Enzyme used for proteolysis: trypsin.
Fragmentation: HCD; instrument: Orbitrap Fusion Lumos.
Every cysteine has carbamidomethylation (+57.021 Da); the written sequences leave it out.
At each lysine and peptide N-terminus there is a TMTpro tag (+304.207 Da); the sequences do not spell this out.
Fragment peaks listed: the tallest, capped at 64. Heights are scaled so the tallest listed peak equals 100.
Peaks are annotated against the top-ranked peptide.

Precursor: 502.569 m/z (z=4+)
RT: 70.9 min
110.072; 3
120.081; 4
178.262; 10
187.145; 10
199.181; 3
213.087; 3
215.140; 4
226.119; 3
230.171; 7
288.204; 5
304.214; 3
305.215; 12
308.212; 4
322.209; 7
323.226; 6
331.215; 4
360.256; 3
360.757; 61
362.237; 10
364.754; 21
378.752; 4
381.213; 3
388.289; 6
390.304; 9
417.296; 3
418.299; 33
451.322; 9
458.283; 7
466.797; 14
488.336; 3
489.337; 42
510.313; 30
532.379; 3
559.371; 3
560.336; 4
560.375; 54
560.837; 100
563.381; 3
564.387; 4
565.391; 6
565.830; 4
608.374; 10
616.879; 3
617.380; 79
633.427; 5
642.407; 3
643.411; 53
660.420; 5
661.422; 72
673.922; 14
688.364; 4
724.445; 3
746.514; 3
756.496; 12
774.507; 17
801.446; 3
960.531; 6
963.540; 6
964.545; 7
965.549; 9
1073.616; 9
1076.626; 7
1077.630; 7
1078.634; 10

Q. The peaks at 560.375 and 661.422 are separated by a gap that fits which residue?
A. Measured gap 101.047 versus residue mass 101.048: a match to threonine (T).

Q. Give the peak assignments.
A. 451.322 [y1+]; 304.214 [y2++]; 360.757 [y3++]; 466.797 [y5++]; 510.313 [y6++]; 560.837 [y7++]; 617.380 [y8++]; 673.922 [y9++]; 724.445 [y10++]; 418.299 [b1+]; 489.337 [b2+]; 560.375 [b3+]; 661.422 [b4+]; 774.507 [b5+]; 458.283 [y5-NH3++]; 608.374 [y8-H2O++]; 643.411 [b4-H2O+]; 756.496 [b5-H2O+]; 390.304 [a1+]; 532.379 [a3+]; 633.427 [a4+]; 746.514 [a5+]; 187.145 [int(TI-CO)]; 213.087 [int(PD)]; 215.140 [int(TI)]; 305.215 [cleaved tag]

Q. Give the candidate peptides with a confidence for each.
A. IAATILTSPDLRK
Chance of being right: 0.99

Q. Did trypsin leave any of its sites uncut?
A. Yes, 1; the enzyme did not cut after R12.

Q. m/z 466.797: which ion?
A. The ion y5++ accounts for m/z 466.797: the last 5 residues (PDLRK), charge 2+.

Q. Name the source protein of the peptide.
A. Aspartate aminotransferase, mitochondrial (Got2, P05202), residues 326 to 338.